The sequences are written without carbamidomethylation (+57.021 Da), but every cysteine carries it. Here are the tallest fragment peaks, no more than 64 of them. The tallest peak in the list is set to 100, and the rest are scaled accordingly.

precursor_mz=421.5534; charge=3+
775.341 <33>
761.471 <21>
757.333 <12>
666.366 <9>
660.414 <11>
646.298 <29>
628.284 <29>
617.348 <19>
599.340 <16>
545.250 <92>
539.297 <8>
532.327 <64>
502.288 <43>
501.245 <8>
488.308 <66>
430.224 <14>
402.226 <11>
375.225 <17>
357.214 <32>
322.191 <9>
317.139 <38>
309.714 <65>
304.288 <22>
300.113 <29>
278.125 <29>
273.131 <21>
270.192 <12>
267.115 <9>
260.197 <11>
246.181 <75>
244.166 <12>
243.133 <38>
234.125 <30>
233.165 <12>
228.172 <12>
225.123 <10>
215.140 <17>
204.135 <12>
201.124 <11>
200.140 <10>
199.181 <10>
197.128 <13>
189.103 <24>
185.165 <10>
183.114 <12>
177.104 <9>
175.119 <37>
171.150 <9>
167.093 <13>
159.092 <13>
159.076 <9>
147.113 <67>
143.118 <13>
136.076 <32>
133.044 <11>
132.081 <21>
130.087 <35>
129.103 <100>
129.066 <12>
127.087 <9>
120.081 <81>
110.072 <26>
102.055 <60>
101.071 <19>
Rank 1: CRIDTELEVK, 0.99
Molecular formula: C52H91N15O19S; Calculated mass: 1261.6336 Da; Precursor mass error: +3.7 ppm; Share of listed intensity explained: 50%; Bonds covered: 8 of 9; Protein: aconitate hydratase (TGGT1_226730, S7UWQ3); Location: 1023-1032; Precursor neutral mass: 1261.638 Da; Order not fixed by the main ion series: C1-R2
Identified fragments: y1-H2O = 129.103, b4 = 545.250, y2 = 246.181, y1 = 147.113, y4 = 488.308, imm. E = 102.055, b2 = 317.139, y1-NH3 = 130.087, b6 = 775.341, y3-H2O = 357.214, b5 = 646.298, b2-NH3 = 300.113, b5-H2O = 628.284, b4(2+) = 273.131, y5 = 617.348, y3 = 375.225, y5-H2O = 599.340, b3 = 430.224, y2-H2O = 228.172, b6-H2O = 757.333, a1 = 133.044, a3 = 402.226, b2(2+) = 159.076

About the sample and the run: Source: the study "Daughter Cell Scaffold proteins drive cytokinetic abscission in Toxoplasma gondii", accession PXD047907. The analysed material came from Toxoplasma gondii GT1. Conditions of this sample: material: tachyzoites. Protein digestion was performed with trypsin. The instrument in this experiment was Q Exactive.